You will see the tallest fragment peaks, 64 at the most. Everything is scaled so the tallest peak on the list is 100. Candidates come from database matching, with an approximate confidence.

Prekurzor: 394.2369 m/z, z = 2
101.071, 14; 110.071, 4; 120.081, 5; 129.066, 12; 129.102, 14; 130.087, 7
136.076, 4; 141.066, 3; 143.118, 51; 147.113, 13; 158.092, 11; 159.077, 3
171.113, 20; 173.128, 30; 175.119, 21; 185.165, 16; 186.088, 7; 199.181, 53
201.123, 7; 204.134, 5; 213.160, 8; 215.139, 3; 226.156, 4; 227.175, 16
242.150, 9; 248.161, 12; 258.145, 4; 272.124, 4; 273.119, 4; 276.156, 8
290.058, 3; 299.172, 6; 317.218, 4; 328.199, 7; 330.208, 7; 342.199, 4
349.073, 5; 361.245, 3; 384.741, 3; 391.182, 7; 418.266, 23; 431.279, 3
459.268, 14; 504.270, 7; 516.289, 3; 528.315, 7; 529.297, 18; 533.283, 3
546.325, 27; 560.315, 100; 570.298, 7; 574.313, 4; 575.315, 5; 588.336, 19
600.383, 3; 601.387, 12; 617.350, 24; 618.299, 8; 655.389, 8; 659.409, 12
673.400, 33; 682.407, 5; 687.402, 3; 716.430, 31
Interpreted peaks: 147.113 y1 | 248.161 y2 | 361.245 y3 | 418.266 y4 | 546.325 y5 | 659.409 y6 | 330.208 y6^2 | 716.430 y7 | 129.066 b2 | 242.150 b3 | 129.102 y1-H2O | 130.087 y1-NH3 | 201.123 y4-NH3^2 | 528.315 y5-H2O | 529.297 y5-NH3 | 101.071 a2 | 299.172 internal GLQ
Matches:
#1 AGLQGLTK (confidence 0.99)
PTMs: none; Cleavages seen: 7 of 7

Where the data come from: Protein digestion was performed with trypsin. Measured on Orbitrap Exploris 480 (HCD).